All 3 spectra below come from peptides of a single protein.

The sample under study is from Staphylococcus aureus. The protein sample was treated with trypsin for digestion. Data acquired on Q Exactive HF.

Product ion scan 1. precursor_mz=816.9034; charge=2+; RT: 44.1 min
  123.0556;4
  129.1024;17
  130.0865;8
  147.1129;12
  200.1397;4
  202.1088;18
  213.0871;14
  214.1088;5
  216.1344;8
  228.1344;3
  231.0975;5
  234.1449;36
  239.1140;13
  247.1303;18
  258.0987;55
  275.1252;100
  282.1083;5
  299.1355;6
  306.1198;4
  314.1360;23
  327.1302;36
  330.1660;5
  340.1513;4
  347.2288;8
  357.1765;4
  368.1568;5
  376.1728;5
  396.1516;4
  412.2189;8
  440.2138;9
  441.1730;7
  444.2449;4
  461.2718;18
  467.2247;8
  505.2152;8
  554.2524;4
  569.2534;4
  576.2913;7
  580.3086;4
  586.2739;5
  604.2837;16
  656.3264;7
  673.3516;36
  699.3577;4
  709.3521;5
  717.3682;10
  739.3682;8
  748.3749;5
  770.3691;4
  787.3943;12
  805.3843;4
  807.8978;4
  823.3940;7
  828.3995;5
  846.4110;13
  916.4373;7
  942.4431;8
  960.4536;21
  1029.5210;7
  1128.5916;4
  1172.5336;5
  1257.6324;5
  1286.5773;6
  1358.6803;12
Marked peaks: y1-H2O 129.1024, y1-NH3 130.0865, y1 147.1129, NI-CO internal 200.1397, PD internal 213.0871, y2-H2O 216.1344, NI internal 228.1344, TE internal 231.0975, y2 234.1449, HT internal 239.1140, a2 247.1303, b2 275.1252, NPD internal 327.1302, TEV internal 330.1660, y3 347.2288, LEN internal 357.1765, HTE internal 368.1568, b3 376.1728, PDNI internal 440.2138, NPDN internal 441.1730, y4-NH3 444.2449, y4 461.2718, HTEV internal 467.2247, b4 505.2152, a5 576.2913, b5-H2O 586.2739, b5 604.2837, y6-NH3 656.3264, y6 673.3516, b6-H2O 699.3577, b6 717.3682, y13-H2O++ 739.3682, y13++ 748.3749, y7-NH3 770.3691, y7 787.3943, parent-H2O++ 807.8978, b7-H2O 828.3995, b7 846.4110, y8 916.4373, b8-H2O 942.4431, b8 960.4536, y9 1029.5210, y10 1128.5916, b10 1172.5336, y11 1257.6324, b11 1286.5773, y12 1358.6803
Candidates, best first:
- HHTEVLENPDNISK [99%]

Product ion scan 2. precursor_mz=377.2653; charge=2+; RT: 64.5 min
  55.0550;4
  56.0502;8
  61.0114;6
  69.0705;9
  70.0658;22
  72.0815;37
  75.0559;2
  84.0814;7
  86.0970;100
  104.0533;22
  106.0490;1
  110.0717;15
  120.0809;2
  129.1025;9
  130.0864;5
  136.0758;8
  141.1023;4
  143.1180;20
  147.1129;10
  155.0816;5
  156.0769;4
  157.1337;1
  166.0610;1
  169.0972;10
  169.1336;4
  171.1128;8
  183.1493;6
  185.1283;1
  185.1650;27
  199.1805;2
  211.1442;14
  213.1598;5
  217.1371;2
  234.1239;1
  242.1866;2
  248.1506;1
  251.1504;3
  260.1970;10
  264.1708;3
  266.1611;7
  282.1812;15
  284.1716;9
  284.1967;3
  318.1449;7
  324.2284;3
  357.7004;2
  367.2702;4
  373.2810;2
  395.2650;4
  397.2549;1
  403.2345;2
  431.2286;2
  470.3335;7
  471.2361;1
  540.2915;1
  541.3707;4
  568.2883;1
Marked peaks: imm(P) 70.0658, imm(V) 72.0815, imm(K-NH3) 84.0814, imm(L/I) 86.0970, y1-H2O 129.1025, y1-NH3 130.0864, AP-CO internal 141.1023, y1 147.1129, IA-CO internal 157.1337, AP internal 169.0972, PL-CO internal 183.1493, IA internal 185.1283, a2 185.1650, PL internal 211.1442, b2 213.1598, y2-H2O 242.1866, y2 260.1970, IAP internal 282.1812, b3 284.1967, PLI internal 324.2284, y3 373.2810, IAPL internal 395.2650, y4 470.3335, y5 541.3707
Candidates, best first:
- VIAPLIK [85%]
- VLAPIIK [10%]

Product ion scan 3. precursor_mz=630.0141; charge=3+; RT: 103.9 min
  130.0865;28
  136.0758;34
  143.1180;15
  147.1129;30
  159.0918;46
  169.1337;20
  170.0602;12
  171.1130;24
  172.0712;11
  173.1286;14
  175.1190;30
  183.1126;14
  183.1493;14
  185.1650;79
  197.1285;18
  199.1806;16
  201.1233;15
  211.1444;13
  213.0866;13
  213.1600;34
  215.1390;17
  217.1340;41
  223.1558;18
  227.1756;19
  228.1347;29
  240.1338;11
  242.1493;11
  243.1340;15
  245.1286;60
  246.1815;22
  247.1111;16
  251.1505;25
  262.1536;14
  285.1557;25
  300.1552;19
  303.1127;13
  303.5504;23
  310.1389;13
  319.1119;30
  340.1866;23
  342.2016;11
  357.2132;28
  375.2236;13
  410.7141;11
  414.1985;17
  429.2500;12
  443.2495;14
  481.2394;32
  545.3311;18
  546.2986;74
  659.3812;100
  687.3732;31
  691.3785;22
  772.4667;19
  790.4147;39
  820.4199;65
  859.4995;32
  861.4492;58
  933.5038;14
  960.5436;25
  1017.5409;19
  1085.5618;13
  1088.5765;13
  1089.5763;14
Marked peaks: y1-NH3 130.0865, y1 147.1129, a2 185.1650, b2 213.1600, AGV internal 228.1347, IAG internal 242.1493, y2 246.1815, NGI internal 285.1557, GIE internal 300.1552, MNG internal 303.1127, b3 342.2016, y3-H2O 357.2132, y3 375.2236, NGIE internal 414.1985, PFIA internal 429.2500, b4 443.2495, y5 545.3311, y6 659.3812, b6 687.3732, y7 790.4147, y8 861.4492, y10 1017.5409, y11 1088.5765, y11 13C 1089.5763
Candidates, best first:
- VIETPFIAGVAMNGIEVK [99%]

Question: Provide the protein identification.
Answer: Flotillin-like protein FloA (floA, Q99TS3).

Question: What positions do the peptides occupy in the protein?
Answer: VIAPLIK (57-63), VIETPFIAGVAMNGIEVK (130-147), HHTEVLENPDNISK (187-200).

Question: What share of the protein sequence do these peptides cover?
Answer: They cover 39 of 329 residues (12%).